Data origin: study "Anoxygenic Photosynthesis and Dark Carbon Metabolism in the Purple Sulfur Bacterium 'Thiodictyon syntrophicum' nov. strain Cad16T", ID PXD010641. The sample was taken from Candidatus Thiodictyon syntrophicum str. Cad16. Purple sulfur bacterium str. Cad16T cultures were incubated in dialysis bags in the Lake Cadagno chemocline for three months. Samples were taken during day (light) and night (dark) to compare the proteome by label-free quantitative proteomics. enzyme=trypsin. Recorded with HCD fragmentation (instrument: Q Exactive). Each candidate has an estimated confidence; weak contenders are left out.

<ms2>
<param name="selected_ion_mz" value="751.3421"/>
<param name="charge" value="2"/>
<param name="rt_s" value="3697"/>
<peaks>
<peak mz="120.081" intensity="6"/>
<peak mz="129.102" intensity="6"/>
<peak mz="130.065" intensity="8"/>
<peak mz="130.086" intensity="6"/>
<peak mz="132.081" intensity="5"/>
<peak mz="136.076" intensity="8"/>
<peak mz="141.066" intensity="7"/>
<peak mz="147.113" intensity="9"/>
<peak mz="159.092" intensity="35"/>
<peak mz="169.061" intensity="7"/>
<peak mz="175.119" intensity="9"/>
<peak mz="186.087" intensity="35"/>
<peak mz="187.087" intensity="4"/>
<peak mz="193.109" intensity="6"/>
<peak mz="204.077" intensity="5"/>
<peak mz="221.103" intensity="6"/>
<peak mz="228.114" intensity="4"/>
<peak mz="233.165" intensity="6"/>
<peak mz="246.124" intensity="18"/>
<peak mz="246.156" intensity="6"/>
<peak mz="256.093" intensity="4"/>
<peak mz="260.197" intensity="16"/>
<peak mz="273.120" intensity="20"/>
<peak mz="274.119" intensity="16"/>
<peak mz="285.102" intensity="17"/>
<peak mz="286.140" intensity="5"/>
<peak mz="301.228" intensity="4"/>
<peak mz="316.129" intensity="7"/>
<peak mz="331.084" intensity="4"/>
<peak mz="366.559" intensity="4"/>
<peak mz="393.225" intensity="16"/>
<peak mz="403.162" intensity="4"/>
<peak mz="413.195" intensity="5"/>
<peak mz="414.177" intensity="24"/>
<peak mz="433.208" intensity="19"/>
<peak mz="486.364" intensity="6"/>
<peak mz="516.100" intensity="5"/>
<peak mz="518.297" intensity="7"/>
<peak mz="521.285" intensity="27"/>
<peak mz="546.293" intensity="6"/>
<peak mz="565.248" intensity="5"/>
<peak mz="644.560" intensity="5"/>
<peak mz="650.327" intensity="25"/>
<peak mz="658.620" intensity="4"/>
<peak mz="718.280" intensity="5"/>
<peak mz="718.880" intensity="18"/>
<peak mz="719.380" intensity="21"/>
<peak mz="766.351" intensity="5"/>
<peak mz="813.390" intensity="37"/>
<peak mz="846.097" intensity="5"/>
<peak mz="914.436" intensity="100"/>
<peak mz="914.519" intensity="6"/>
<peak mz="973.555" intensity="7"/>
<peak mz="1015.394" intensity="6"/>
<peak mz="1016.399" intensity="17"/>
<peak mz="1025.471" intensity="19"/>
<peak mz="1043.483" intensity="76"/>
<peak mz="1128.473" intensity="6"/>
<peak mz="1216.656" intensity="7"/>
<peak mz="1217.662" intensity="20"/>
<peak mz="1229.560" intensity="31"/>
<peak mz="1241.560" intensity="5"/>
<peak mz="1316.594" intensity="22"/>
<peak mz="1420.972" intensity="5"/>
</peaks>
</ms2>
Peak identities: 175.12: y1; 246.16: y2; 393.23: y3; 521.29: y4; 650.33: y5; 813.39: y6; 914.44: y7; 1043.48: y8; 1229.56: y9; 1316.59: y10; 186.09: b2; 273.12: b3; 1025.47: y8-H2O; 169.06: b2-NH3; 256.09: b3-NH3; 246.12: int(SW-CO); 274.12: int(SW); 316.13: int(WE); 403.16: int(SWE); 120.08: imm F; 136.08: imm Y; 159.09: imm W
Hits:
  ANSWETYEQFAR	99%
Calculated monoisotopic mass: 1500.6634 Da; Share of listed intensity explained: 61%; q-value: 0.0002; Taxon: Candidatus Thiodictyon; Order not fixed by the main ion series: A1-N2
Probably co-isolated: HM(+15.99)GWTEAADLIIK (2+, m/z 750.88): 147.11: y1; 260.20: y2; 285.10: b2; 486.36: y4; 973.56: y9; 1015.39: b9; 1128.47: b10; 1216.66: y11; 1241.56: b11